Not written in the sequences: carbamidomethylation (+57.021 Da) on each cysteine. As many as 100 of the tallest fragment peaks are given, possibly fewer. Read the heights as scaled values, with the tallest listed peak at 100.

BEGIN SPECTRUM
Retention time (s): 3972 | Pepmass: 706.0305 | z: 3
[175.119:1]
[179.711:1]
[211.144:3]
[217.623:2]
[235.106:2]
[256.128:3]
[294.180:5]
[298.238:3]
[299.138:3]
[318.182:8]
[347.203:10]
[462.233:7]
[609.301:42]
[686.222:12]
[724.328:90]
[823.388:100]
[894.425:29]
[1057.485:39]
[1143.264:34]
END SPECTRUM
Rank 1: LGFLPGTPIYYAVDFDATR
Estimated probability: 0.99
Could also be: none
Modifications: none | Molecular formula: C101H146N22O28 | From protein: Conserved secreted protein (CMN_00309, A0AAI8ZFZ3) | Organism: Clavibacter nebraskensis
Ion assignments:
- y7, 823.388
- y6, 724.328
- y5, 609.301
- y9, 1057.485
- y8, 894.425
- y3, 347.203
- b3, 318.182
- y4, 462.233
- internal LP, 211.144
- internal PGT, 256.128
- internal YA, 235.106
- y1, 175.119

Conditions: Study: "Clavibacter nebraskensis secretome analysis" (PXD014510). Sampled organism(s): Clavibacter nebraskensis NCPPB 2581. Recorded for this sample: material: bacterial secretome; strain: DOAB232 (weakly aggressive); medium: tomato xylem sap (non-host). Proteolysis was carried out with trypsin. MS instrument: Q Exactive.